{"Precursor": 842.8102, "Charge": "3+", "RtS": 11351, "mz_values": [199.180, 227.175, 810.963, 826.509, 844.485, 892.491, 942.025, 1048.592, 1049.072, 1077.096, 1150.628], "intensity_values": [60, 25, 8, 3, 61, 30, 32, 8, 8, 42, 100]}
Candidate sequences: {"LIFGGGVVYGARDPANIEAIIRPK": "highly likely"}
Chemical formula: C116H188N32O31 | Calculated monoisotopic mass: 2525.4118 Da | Mass error: -1.2 ppm | Explained intensity: 82% | Bonds covered: 7 of 23 | From protein: Gamma-glutamylputrescine oxidase (puuB, Q88K44) | Measured neutral mass: 2525.409 Da | Order not shown by the fragments: G5-V7, G10-I17, E18-K24
Labelled peaks:
a(2)	199.18
b(2)	227.18
y(15)^2+	810.96
y(7)	826.51
y(16)^2+	892.49
y(17)^2+	942.03
y(20)^2+	1048.59
y(21)^2+	1077.10
y(22)^2+	1150.63

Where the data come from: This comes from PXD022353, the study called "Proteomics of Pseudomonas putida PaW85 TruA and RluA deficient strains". The sample comes from Pseudomonas putida KT2440. Experimental condition: strain: PaW85 (KT2440 isogenic); material: whole cells; genotype: truA deletion; medium: M9 glucose + casamino acids; time: mid-log phase. Peptides were generated by digestion with trypsin. Run on LTQ Orbitrap XL.